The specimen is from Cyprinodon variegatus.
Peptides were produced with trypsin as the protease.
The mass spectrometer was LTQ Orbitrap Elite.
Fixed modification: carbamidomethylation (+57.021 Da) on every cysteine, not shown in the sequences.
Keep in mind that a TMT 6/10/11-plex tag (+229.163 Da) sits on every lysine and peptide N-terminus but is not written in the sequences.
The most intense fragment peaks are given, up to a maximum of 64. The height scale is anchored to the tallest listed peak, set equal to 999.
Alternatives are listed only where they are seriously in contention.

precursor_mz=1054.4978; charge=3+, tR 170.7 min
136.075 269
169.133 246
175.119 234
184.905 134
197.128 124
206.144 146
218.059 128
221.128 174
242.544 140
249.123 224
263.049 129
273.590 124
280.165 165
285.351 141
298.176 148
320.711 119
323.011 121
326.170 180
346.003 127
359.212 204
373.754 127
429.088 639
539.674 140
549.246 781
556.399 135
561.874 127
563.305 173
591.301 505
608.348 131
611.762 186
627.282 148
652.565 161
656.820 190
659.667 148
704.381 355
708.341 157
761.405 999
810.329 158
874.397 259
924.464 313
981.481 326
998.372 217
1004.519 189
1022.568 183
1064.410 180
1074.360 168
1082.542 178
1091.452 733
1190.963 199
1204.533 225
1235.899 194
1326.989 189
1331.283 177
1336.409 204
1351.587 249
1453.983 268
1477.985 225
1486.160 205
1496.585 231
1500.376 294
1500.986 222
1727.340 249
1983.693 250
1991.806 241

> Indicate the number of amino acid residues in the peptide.
Length: 26 residues.

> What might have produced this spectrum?
EMTIGYGTTENSPVTFLGCPLDNMER (prob. 99%)

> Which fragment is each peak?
{"175.119": "y1", "549.246": "y4", "874.397": "y7", "1091.452": "y9", "1204.533": "y10", "1351.587": "y11", "359.212": "b1", "591.301": "b3", "704.381": "b4", "761.405": "b5", "924.464": "b6", "981.481": "b7", "1082.542": "b8", "563.305": "a3", "280.165": "int PVT-H2O", "298.176": "int PVT", "326.170": "int PLD", "136.075": "immonium Y"}